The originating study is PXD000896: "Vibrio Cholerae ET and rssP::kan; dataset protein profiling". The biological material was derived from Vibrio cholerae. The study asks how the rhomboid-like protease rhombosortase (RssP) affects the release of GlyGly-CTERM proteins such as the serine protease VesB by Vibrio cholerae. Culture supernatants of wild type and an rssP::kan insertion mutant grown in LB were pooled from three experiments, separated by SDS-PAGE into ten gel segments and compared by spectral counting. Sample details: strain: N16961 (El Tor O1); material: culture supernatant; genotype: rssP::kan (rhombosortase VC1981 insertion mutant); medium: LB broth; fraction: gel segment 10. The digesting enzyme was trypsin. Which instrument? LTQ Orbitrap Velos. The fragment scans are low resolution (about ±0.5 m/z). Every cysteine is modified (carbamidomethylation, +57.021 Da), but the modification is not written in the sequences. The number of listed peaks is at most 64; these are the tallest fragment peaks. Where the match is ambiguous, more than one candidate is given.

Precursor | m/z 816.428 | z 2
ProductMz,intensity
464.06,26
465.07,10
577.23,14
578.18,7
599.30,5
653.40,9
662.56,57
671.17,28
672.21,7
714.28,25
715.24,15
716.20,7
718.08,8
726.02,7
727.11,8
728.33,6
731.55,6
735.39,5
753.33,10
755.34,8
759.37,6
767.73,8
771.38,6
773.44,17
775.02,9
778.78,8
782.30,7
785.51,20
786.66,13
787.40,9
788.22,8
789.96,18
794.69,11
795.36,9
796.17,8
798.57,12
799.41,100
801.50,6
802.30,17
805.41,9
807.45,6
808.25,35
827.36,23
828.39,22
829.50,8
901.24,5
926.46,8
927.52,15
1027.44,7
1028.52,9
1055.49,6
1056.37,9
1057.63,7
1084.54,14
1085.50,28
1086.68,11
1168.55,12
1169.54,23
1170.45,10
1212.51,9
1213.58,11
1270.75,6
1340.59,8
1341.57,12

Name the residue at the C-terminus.
R, arginine.

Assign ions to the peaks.
808.25 (parent-NH3++); 464.06 (y4); 714.28 (y6); 827.36 (y7); 715.24 (y6 M+1); 1084.54 (y10); 577.23 (y5); 1168.55 (b10); 465.07 (y4 M+1); 1212.51 (y11); 805.41 (b7); 926.46 (y8); 1340.59 (y12); 807.45 (parent-H2O++); 1055.49 (b9)

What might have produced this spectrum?
YQQQGTVLHITSTR (confident, 99%)

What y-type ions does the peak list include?
y4, y5, y6, y7, y8, y10, y11 and y12.

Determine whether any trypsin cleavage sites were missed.
No missed cleavages.

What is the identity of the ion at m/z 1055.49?
Identity of m/z 1055.49: b9 - the first 9 residues (YQQQGTVLH), charge 1+.